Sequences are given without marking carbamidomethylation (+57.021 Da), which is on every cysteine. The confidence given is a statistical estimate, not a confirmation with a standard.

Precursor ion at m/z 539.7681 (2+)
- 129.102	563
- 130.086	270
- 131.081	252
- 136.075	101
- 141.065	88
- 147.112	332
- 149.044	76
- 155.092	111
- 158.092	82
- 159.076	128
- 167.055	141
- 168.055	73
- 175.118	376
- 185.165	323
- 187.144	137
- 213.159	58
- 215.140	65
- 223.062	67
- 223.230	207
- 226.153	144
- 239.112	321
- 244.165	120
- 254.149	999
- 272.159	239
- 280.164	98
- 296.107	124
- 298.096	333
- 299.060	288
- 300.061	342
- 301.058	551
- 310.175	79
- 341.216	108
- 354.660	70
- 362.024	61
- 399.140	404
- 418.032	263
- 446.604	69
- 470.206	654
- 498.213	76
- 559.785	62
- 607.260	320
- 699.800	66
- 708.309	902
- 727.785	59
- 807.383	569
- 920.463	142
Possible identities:
1. GTLVTHCYK: 99%
Mods: only the fixed ones
Chemical formula: C47H75N13O14S
Matched intensity: 69%
Backbone bonds with an ion: 7 of 8
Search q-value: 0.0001
Source protein: HEAT repeat-containing protein 1 (Heatr1, G3X9B1)
Protein positions: 176-184
Protein's organism: Mus musculus
Observed mass: 1077.522 Da
Order not fixed by the main ion series: G1-T2
Peak assignments: 129.102 = y1-H2O; 130.086 = y1-NH3; 131.081 = a2; 136.075 = Y immonium; 141.065 = b2-H2O; 147.112 = y1; 159.076 = b2; 185.165 = internal LV-CO; 187.144 = internal TL-CO; 213.159 = internal LV; 215.140 = internal TL; 239.112 = internal TH; 244.165 = a3; 254.149 = b3-H2O; 272.159 = b3; 298.096 = internal HC; 310.175 = y2; 354.660 = y5++; 399.140 = internal THC; 470.206 = y3; 498.213 = internal VTHC; 607.260 = y4; 708.309 = y5; 807.383 = y6; 920.463 = y7

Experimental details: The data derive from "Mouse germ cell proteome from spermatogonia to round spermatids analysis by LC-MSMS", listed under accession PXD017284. Sample origin: Mus musculus. Proteomic profiling of mouse male germ cells isolated at nine sub-stages of spermatogenesis, from spermatogonia through meiosis to round spermatids. Each sample's peptides were split into five high-pH fractions and each fraction was analysed three times. Experimental condition: material: male germ cells; fraction: fraction 3. The digesting enzyme was trypsin. MS/MS on Q Exactive HF, fragmentation by HCD.